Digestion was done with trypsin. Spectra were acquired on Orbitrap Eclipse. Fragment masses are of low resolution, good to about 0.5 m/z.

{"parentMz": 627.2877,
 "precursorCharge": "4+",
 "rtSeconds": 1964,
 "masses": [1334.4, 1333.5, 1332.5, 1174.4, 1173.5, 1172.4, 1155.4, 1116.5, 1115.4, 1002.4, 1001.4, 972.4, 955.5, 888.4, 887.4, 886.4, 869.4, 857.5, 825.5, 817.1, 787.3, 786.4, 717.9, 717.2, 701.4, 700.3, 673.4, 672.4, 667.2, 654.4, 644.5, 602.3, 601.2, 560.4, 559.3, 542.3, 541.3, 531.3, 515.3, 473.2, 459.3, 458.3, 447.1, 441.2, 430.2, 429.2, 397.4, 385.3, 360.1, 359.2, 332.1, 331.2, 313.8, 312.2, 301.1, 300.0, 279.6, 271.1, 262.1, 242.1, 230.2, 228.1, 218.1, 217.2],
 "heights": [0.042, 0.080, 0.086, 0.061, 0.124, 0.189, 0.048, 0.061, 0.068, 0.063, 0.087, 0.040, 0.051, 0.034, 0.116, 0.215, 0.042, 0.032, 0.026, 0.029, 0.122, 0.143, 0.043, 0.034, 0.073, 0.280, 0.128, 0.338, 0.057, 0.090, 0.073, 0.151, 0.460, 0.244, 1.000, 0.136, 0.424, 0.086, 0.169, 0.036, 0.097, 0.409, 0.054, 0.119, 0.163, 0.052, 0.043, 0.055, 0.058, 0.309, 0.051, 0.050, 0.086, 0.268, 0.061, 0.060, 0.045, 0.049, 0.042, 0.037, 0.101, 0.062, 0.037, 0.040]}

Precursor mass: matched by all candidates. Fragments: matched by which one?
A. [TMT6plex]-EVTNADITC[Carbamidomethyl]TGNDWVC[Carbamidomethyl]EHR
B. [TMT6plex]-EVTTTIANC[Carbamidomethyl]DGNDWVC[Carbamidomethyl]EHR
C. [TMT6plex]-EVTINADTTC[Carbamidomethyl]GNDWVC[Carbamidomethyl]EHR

(C)

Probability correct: 99%
Identified fragments: b3 (559.3), y4 (601.2), b3-H2O (541.3), b2 (458.3), b4 (672.4), b1 (359.2), y5 (700.3), y2 (312.2), b3 M+1 (560.4), y6 (886.4), y9 (1172.4), a2 (430.2), y4 M+1 (602.3), b5 (786.4), b3-H2O M+1 (542.3), b4 M+1 (673.4), y9 M+1 (1173.5), y3 (441.2), y6 M+1 (887.4), b2 M+1 (459.3), b4-H2O (654.4), y7 (1001.4), a3 (531.3), y10 (1332.5), y10 M+1 (1333.5), y5 M+1 (701.4), y8 (1115.4), y7 M+1 (1002.4), y4(2+) (301.1), y8 M+1 (1116.5), b1 M+1 (360.1), b7-NH3 (955.5), a1 (331.2), y9-NH3 (1155.4), y6-NH3 (869.4), b7 (972.4), y11(2+) (717.2), b6 (857.5), y13(2+) (825.5)